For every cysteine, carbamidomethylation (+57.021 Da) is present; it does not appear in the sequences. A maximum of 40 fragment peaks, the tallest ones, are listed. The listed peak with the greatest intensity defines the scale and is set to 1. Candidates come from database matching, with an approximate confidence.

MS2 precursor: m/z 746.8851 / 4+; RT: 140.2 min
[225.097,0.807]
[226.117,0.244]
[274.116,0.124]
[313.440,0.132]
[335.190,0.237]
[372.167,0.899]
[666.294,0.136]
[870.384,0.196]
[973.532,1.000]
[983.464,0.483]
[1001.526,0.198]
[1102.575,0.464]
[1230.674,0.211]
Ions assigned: 335.19 y3 | 973.53 y9 | 1102.58 y10 | 1230.67 y11 | 1001.53 y17++ | 225.10 b2 | 372.17 b3 | 870.38 b7 | 983.46 b8 | 666.29 b6-H2O | 226.12 internal-PQ | 274.12 internal-SW
Top candidate: SHFPQSWLWTIEELKEPEKNGISTK
P(correct): 0.90
Modified residues: none | Chemical formula: C137H206N34O41 | Theoretical neutral mass: 2983.5080 Da | Intensity explained: 97% | Cleavages seen: 8 of 24 | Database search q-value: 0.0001 | Neutral mass: 2983.511 Da | Stretches of unproven order: S1-H2, P4-W7, W9-L14, P17-I22, S23-K25

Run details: The proteins underwent trypsin digestion. Instrument | Q Exactive Plus.